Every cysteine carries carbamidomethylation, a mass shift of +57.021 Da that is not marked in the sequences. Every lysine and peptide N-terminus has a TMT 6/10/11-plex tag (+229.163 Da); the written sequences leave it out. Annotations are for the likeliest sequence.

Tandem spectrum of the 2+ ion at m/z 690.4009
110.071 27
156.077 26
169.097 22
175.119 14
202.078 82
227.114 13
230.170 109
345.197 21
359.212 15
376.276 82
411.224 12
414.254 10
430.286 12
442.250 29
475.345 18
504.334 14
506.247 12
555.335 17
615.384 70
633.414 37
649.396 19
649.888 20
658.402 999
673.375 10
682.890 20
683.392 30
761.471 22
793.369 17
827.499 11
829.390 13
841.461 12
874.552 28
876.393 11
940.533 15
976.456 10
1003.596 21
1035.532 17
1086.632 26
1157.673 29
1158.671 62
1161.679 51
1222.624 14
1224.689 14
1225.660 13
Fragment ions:
precursor-CH4SO 2+: 658.40
cleaved tag: 230.17
y1: 376.28
y4: 633.41
b4-CH4SO: 683.39
b2-CH4SO: 442.25
y6: 874.55
y5: 761.47
y7: 1003.60
y2: 475.35
b3-CH4SO: 555.34
b7-CH4SO: 940.53
b6-CH4SO: 841.46
b2: 506.25
Proposed sequence: M(ox)ELQGTVK
Estimated confidence: 0.90
Modifications: oxidation on M1; Formula: C54[13C]8H108N12[15N]2O18S; Calculated mass: 1378.7896 Da; Error: -1.7 ppm; Intensity explained: 67%; Bond coverage: 6 of 7; Precursor neutral mass: 1378.787 Da

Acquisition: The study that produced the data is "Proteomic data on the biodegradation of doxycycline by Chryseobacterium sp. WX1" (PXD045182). The biological source of the sample is Chryseobacterium sp. P567. Conditions of this sample: strain: WX1; material: cells; time: 24 h; medium: doxycycline degradation medium. The sample was digested using trypsin. How were the spectra acquired? On Orbitrap Exploris 480, using HCD.